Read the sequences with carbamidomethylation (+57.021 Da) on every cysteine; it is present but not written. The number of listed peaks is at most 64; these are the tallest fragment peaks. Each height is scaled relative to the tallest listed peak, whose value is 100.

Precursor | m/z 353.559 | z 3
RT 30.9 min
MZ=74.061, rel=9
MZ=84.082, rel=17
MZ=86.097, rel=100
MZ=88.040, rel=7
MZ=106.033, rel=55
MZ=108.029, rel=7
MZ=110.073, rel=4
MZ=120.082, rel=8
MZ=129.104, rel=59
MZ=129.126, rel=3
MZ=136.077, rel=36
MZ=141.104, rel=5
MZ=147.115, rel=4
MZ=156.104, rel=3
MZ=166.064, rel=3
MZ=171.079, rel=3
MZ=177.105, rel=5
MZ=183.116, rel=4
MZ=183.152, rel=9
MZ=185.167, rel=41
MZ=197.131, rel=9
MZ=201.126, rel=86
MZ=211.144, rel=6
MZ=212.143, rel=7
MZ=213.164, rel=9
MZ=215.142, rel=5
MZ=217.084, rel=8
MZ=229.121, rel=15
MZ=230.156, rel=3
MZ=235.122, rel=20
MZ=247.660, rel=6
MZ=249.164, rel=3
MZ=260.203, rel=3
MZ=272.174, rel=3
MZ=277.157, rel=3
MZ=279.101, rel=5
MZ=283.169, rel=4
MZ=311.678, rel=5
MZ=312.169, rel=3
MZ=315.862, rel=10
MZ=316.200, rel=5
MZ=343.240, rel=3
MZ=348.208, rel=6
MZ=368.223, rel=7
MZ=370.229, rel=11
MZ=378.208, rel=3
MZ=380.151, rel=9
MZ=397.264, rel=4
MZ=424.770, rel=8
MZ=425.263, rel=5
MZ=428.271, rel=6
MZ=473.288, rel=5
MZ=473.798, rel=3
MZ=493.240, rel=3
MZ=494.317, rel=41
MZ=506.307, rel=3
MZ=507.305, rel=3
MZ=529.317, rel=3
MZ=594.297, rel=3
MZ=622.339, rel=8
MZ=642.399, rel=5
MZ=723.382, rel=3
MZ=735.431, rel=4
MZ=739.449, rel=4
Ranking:
* LPLLGHGVPR: fair
Fragment ions:
86.097 → L/I immonium
110.073 → H immonium
183.152 → a2
211.144 → b2
272.174 → y2
283.169 → y5++
311.678 → y6++
315.862 → y9+++
316.200 → b6++
368.223 → y7++
424.770 → y8++
428.271 → y4
473.288 → y9++
622.339 → y6
735.431 → y7

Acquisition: Sample source (organism): Homo sapiens. Sample conditions: strain: HK-2; material: cells. Enzyme: trypsin. Spectra were recorded on Q Exactive using HCD fragmentation.